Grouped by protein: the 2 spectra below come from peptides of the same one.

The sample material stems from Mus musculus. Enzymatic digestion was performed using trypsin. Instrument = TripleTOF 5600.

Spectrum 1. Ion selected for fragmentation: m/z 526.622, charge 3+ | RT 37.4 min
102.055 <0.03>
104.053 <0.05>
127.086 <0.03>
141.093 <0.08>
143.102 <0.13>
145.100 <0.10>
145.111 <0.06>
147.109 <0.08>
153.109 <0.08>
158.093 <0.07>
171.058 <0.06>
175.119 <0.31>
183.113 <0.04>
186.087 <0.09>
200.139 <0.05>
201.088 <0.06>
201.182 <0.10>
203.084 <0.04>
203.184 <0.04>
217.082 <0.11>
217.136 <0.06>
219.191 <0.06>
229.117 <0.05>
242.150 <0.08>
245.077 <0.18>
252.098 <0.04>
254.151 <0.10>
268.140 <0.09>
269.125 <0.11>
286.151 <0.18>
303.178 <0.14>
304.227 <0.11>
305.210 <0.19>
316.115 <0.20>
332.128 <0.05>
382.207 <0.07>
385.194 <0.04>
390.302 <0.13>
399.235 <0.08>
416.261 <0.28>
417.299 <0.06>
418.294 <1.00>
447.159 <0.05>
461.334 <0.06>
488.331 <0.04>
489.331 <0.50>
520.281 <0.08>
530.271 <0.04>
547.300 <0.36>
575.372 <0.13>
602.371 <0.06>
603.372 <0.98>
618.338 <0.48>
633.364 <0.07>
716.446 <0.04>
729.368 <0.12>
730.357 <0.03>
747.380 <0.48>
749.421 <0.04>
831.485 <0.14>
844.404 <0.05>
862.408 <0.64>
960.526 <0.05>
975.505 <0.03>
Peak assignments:
| m/z | ion |
|---|---|
| 175.12 | y1+ +R |
| 303.18 | y2+ +Q |
| 416.26 | y3+ +L |
| 547.30 | y4+ +M |
| 618.34 | y5+ +A |
| 747.38 | y6+ +E |
| 862.41 | y7+ +D |
| 418.29 | b1+ +[+304.2054]-L |
| 489.33 | b2+ +A |
| 603.37 | b3+ +N |
| 831.49 | b5+ +ID |
| 960.53 | b6+ +E |
| 158.09 | y1-NH3+ |
| 286.15 | y2-NH3+ |
| 399.24 | y3-NH3+ |
| 530.27 | y4-NH3+ |
| 729.37 | y6-H2O+ |
| 730.36 | y6-NH3+ |
| 844.40 | y7-H2O+ |
| 390.30 | a1+ |
| 461.33 | a2+ |
| 186.09 | int AN |
| 201.09 | int EA |
| 203.08 | int AM |
| 217.08 | int DE-CO |
| 229.12 | int ID |
| 242.15 | int LQ |
| 245.08 | int DE |
| 316.12 | int DEA |
| 332.13 | int EAM |
| 102.06 | imm. E |
| 104.05 | imm. M |
| 305.21 | whole tag |
Ranking:
  [+304.2054]-LANIDEAMLQR (confident)

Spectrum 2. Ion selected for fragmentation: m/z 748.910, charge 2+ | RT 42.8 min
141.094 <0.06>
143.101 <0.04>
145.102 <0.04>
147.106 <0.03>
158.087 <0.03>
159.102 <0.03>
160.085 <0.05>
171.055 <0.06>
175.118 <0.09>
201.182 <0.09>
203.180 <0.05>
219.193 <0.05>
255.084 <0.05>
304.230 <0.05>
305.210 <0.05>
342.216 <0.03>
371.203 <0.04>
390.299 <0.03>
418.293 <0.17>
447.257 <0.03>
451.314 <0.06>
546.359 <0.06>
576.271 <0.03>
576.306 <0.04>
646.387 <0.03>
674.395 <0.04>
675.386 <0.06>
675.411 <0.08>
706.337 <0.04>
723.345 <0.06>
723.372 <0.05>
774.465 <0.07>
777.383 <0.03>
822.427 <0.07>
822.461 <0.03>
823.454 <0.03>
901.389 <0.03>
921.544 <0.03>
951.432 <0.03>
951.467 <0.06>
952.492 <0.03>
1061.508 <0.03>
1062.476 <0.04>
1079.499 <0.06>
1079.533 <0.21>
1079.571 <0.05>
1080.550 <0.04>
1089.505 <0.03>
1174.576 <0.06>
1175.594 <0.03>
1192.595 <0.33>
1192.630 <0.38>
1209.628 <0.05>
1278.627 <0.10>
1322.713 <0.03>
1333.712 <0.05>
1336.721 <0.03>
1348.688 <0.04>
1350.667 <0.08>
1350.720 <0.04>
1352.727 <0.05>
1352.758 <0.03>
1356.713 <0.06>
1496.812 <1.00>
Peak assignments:
| m/z | ion |
|---|---|
| 175.12 | y1+ +R |
| 723.37 | y6+ |
| 822.43 | y7+ +V |
| 951.47 | y8+ +E |
| 1079.53 | y9+ +Q |
| 418.29 | b1+ +[+304.2054]-L |
| 546.36 | b2+ +Q |
| 675.39 | b3+ +E |
| 774.47 | b4+ +V |
| 921.54 | b5+ +F |
| 1209.63 | b8+ +GC[+57.0215]A |
| 1322.71 | b9+ +I |
| 342.22 | y3-NH3+ |
| 706.34 | y6-NH3+ |
| 1061.51 | y9-H2O+ |
| 1192.60 | b8-NH3+ |
| 390.30 | a1+ |
| 1496.81 | precursor+ |
| 305.21 | whole tag |
Ranking:
  [+304.2054]-LQEVFGC[+57.0215]AIR (confident)

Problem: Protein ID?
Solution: Arginine--tRNA ligase, cytoplasmic (Rars1, Q9D0I9).

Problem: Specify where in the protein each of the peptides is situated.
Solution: LQEVFGCAIR (80-89), LANIDEAMLQR (547-557).

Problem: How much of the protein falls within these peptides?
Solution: 3% of the protein: 21 of 660 residues.